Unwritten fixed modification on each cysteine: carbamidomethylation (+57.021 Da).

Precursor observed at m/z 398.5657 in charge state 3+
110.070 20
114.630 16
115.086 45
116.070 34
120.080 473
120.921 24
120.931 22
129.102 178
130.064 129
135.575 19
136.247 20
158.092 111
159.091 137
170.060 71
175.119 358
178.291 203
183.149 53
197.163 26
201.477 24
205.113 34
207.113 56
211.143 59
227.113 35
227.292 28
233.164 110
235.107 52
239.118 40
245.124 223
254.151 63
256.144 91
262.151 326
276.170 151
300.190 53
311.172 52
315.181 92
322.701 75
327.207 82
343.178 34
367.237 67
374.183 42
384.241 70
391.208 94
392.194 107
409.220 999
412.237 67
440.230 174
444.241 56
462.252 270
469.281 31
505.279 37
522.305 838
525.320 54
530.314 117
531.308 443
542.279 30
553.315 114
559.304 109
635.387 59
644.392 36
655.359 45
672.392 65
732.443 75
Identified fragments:
175.119 → y1
262.151 → y2
409.220 → y3
205.113 → y3^2
522.305 → y4
635.387 → y5
732.443 → y6
276.170 → b2
462.252 → b3
559.304 → b4
672.392 → b5
158.092 → y1-NH3
245.124 → y2-NH3
391.208 → y3-H2O
392.194 → y3-NH3
505.279 → y4-NH3
444.241 → b3-H2O
542.279 → b4-NH3
655.359 → b5-NH3
384.241 → b6-H2O^2
531.308 → a4
644.392 → a5
183.149 → int(PL-CO)
207.113 → int(FS-CO)
211.143 → int(PL)
235.107 → int(FS)
315.181 → int(KW)
412.237 → int(KWP)
525.320 → int(KWPL)
120.080 → imm(F)
159.091 → imm(W)
Likeliest peptide: FKWPLLFSR
P(correct): 0.99
Other possibilities: -
Chemical formula: C61H88N14O11; Monoisotopic mass: 1192.6757 Da; Intensity explained: 73%; Observed mass: 1192.675 Da; Order taken from the database: F1-K2

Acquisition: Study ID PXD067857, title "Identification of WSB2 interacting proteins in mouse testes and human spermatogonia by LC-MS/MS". The study's record names Homo sapiens and Mus musculus. Anti-WSB2 or IgG immunoprecipitation with Protein A Dynabeads, SDS elution, SDS-PAGE, in-gel reduction, alkylation and trypsin digestion, C18 StageTip cleanup; Orbitrap Fusion Lumos HCD, label-free quantification. Conditions of this sample: material: testis lysate; treatment: anti-WSB2 pull-down. For digestion, trypsin was used. For these measurements the instrument was Orbitrap Fusion Lumos. The software merged each recognised isotope cluster into one peak at charge 1.